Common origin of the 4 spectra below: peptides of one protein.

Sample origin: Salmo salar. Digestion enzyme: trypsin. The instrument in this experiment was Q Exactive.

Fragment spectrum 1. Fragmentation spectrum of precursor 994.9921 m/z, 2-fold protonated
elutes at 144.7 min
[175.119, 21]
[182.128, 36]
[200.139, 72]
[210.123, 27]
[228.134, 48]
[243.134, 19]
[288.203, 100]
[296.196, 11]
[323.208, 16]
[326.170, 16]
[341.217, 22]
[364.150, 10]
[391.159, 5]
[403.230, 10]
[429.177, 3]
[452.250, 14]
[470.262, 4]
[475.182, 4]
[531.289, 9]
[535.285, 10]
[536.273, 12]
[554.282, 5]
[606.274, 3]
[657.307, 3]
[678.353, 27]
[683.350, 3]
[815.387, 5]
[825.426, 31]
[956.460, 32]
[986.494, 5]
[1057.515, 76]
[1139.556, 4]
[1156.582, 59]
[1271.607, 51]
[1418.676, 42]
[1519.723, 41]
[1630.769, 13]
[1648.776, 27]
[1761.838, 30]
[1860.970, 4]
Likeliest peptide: QVIETFDVTMFFQDLR, firm
Ion assignments:
y1	175.119
y2	288.203
y3	403.230
y4	531.289
y5	678.353
y6	825.426
y7	956.460
y8	1057.515
y9	1156.582
y10	1271.607
y11	1418.676
y12	1519.723
y13	1648.776
y14	1761.838
b2	228.134
b3	341.217
b4	470.262
y9-NH3	1139.556
y13-H2O	1630.769
b2-H2O	210.123
b3-H2O	323.208
b4-H2O	452.250
b5-NH3	554.282
b7-H2O	815.387
a2	200.139
int IE	243.134
int TFD	364.150
int FQD	391.159

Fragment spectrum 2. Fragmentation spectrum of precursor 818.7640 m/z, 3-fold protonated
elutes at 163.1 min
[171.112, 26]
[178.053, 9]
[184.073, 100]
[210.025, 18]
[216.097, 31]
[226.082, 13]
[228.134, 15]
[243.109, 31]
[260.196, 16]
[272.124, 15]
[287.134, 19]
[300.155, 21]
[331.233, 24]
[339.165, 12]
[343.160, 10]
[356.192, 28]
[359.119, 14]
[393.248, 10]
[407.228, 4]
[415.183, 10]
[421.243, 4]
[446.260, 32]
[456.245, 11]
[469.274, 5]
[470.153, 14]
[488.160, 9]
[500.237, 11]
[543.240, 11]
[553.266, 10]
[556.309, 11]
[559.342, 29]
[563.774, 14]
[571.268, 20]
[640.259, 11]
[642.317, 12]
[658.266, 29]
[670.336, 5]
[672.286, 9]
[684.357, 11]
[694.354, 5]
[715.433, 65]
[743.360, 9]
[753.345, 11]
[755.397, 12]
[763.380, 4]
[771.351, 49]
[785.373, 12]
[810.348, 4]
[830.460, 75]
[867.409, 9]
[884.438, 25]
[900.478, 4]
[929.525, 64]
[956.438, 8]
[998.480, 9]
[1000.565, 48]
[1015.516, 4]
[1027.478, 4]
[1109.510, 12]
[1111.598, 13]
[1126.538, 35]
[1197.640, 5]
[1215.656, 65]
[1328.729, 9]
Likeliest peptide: VAEDQDILNQISQAVDGVLDALK, firm
Ion assignments:
y2	260.196
y3	331.233
y4	446.260
y5	559.342
y7	715.433
y8	830.460
y9	929.525
y10	1000.565
y12	1215.656
y13	1328.729
b2	171.112
b3	300.155
b4	415.183
b5	543.240
b6	658.266
b7	771.351
b8	884.438
b9	998.480
b10	1126.538
y11-NH3	1111.598
y12-H2O	1197.640
b6-H2O	640.259
b7-H2O	753.345
b8-NH3	867.409
b10-NH3	1109.510
a7	743.360
int SQ	216.097
int LN	228.134
int NQ	243.109
int VDG	272.124
int SQA	287.134
int AVDG	343.160
int LNQ	356.192
int DQD	359.119
int DILN	456.245
int ILNQ	469.274
int EDQD	488.160

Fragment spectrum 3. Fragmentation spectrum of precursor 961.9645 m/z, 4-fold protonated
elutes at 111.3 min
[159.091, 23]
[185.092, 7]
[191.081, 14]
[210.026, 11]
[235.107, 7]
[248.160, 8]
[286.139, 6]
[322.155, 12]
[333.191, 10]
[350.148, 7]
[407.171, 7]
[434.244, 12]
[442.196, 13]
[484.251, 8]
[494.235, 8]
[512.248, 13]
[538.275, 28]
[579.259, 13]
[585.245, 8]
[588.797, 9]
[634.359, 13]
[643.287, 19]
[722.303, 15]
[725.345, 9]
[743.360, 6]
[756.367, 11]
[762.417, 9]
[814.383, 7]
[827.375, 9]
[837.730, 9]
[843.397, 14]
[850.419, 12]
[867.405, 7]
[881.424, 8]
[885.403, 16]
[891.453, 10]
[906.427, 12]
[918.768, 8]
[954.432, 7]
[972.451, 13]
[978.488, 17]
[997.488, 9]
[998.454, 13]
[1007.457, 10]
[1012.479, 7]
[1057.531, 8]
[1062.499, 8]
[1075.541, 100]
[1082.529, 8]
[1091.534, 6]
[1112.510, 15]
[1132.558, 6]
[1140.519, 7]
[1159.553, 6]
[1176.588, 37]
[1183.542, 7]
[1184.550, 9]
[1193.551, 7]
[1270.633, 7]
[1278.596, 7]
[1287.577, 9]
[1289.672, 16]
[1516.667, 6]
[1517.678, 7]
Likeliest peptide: ATTTHMLESWESAAHLDNKFDGLLTPSEQSLTWK, firm
Ion assignments:
y2	333.191
y3	434.244
y5	634.359
y6	762.417
y7	891.453
y8	978.488
y9	1075.541
y9²⁺	538.275
y10	1176.588
y10²⁺	588.797
y11	1289.672
b5	512.248
b6	643.287
b7	756.367
b8	885.403
b9	972.451
b11	1287.577
b14	1516.667
b15²⁺	827.375
b18²⁺	998.454
b19²⁺	1062.499
b21²⁺	1193.551
b23²⁺	1278.596
y9-H2O	1057.531
y10-NH3	1159.553
y23-H2O²⁺	1270.633
b5-H2O	494.235
b8-H2O	867.405
b9-H2O	954.432
b10-H2O	1140.519
b21-H2O²⁺	1184.550
a5	484.251
int PS	185.092
int DGL	286.139
int PSEQ	442.196
imm W	159.091
b14+i	1517.678

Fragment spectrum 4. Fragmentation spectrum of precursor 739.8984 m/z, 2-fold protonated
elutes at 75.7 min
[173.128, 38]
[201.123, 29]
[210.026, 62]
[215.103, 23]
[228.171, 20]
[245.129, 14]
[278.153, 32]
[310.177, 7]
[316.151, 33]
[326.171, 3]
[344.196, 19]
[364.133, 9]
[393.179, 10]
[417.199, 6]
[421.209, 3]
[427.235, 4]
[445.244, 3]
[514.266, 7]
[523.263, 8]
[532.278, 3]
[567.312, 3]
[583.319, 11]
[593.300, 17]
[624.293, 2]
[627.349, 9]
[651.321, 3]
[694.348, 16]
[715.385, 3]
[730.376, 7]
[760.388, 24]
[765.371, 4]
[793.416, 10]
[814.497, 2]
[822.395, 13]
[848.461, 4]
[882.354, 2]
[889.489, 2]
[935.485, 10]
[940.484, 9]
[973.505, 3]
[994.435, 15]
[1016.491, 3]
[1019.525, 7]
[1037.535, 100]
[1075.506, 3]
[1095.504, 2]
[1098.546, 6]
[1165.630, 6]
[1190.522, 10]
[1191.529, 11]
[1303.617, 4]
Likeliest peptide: VDVKPFVTSIDMK, firm
Ion assignments:
y2	278.153
y3	393.179
y5	593.300
y6	694.348
y7	793.416
y8	940.484
y9	1037.535
y10	1165.630
y10²⁺	583.319
b2	215.103
y9-H2O	1019.525
int SID	316.151
int PFV	344.196
int TSID	417.199
int PFVT	445.244
int PFVTS	532.278

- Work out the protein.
  Apolipoprotein B-100 (apoba, A0A1S3SQ44).